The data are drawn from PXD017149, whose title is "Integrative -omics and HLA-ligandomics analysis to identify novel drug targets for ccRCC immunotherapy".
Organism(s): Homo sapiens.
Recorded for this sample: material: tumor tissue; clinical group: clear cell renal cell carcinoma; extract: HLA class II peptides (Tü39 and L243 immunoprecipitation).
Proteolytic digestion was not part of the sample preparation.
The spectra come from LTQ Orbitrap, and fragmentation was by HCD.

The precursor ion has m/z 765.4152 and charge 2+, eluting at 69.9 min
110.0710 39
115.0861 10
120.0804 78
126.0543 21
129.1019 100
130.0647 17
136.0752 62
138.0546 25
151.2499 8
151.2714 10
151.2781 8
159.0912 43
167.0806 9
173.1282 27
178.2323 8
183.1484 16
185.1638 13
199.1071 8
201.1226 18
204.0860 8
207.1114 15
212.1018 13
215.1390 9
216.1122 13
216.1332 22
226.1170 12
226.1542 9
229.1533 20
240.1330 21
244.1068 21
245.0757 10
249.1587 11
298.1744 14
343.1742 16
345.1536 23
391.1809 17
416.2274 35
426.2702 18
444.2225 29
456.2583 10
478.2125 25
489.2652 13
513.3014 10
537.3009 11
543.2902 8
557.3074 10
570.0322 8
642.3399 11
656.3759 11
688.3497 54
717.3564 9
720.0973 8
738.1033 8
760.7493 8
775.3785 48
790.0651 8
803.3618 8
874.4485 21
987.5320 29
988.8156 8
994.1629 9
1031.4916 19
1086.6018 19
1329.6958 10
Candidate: VTGWVLVSPLSKED 99%
Modifications: none; Monoisotopic mass: 1528.8137 Da; Matched intensity: 41%; Bond coverage: 8 of 13; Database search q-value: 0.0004; Protein's organism: Homo sapiens; Residues whose order the peaks leave open: V1-T2, G3-W4, P9-L10, K12-D14
Annotation:
m/z 159.09: W immonium
m/z 173.13: a2+
m/z 201.12: b2+
m/z 240.13: b3-H2O+
m/z 245.08: y2-H2O+
m/z 298.17: int. SPL
m/z 343.17: int. GWV
m/z 345.15: int. TGW
m/z 391.18: y3+
m/z 416.23: a4+
m/z 426.27: int. PLSK
m/z 444.22: b4+
m/z 456.26: int. GWVL
m/z 478.21: y4+
m/z 543.29: b5+
m/z 656.38: b6+
m/z 688.35: y6+
m/z 775.38: y7+
m/z 874.45: y8+
m/z 987.53: y9+
m/z 1086.60: y10+
m/z 1329.70: y12+